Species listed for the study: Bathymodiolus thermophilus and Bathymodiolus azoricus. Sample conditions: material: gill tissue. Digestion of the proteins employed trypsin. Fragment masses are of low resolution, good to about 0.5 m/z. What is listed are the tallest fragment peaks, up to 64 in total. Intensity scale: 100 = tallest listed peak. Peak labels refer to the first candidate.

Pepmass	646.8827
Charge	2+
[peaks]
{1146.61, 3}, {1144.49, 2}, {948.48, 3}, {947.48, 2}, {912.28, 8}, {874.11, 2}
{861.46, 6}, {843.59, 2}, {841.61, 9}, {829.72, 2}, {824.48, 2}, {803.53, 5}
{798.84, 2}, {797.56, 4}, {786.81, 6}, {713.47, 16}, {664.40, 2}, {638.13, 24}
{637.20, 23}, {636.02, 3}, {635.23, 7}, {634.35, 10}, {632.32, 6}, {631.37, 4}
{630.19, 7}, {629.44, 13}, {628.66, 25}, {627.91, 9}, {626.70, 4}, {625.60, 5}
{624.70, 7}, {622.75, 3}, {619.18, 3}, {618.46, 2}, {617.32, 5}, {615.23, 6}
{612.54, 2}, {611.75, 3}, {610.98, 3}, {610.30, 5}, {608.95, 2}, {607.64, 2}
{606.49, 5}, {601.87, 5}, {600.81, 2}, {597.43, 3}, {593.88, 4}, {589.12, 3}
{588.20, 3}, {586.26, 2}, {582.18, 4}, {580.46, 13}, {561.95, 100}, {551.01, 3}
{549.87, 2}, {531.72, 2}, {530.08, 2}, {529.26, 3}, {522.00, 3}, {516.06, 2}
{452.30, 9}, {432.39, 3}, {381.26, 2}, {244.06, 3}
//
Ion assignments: y4 (432.39); y7 +PAI (713.47); y8 +Q (841.61); y11²⁺ +PLA (561.95); b4 (381.26); b5 +A (452.30); b6 +Q (580.46); b9 +PAI (861.46); b12 +DAV (1146.61); y8-NH3 (824.48); b9-H2O (843.59); p-H2O²⁺ (638.13)
ID: VAPLAQPAIDAVK (99%)
Molecular formula: C59H101N15O17 | Error: +0.7 ppm | Cleavages seen: 6 of 12 | Order not shown by the fragments: V1-A2, P3-L4, P7-I9, D10-V12